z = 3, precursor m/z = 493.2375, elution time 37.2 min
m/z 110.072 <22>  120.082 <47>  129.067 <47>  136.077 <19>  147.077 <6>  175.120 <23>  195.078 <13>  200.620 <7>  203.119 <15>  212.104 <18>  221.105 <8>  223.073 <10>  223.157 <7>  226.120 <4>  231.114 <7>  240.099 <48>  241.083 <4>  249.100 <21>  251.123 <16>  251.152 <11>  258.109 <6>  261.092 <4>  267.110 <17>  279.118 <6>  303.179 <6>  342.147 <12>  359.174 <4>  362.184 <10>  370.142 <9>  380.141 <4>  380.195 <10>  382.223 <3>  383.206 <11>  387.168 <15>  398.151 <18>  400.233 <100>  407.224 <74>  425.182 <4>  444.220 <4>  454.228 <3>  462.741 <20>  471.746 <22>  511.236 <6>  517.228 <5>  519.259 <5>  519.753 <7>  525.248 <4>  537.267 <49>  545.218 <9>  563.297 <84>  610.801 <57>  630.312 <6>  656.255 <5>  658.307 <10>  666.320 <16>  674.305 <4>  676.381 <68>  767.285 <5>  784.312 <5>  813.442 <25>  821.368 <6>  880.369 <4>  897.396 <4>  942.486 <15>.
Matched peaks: 110.072: Imm-H, 120.082: Imm-F, 136.077: Imm-Y, 175.120: y(1), 200.620: y(3)^2, 223.157: internal HL-28, 226.120: internal PQ, 240.099: b(2)-18, 241.083: b(2)-17, 251.123: internal FM-28, 251.152: internal HL, 258.109: b(2), 261.092: internal MQ[Deamidated], 267.110: internal Q[Deamidated]H, 279.118: internal FM, 303.179: y(2), 380.195: internal Q[Deamidated]HL, 382.223: y(3)-18, 383.206: y(3)-17, 387.168: b(3)-18, 398.151: internal MQ[Deamidated]H, 400.233: y(3), 407.224: y(6)^2, 471.746: y(7)^2, 511.236: internal MQ[Deamidated]HL, 537.267: y(8)^2, 545.218: internal FMQ[Deamidated]H, 563.297: y(4), 610.801: y(9)^2, 666.320: y(10)-17^2, 676.381: y(5), 784.312: b(6)-18, 813.442: y(6), 897.396: b(7)-18, 942.486: y(7)
Likeliest peptide: EQFMQ[Deamidated]HLYPQR
Confidence: 99%
Not ruled out: none in contention
Modifications: deamidation on Q5; Formula: C66H96N18O19S; Calculated mass: 1476.6820 Da; Share of listed intensity explained: 75%; Cleavages seen: 9 of 10; Source protein: tRNA wybutosine-synthesizing protein 5 (TYW5, A2RUC4); Residues: 17-27; Protein's organism: Homo sapiens; Neutral mass: 1476.691 Da; Residues the ladder does not order: E1-Q2

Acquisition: The sample originates from Homo sapiens. The digesting enzyme was trypsin. Fragmentation technique: HCD.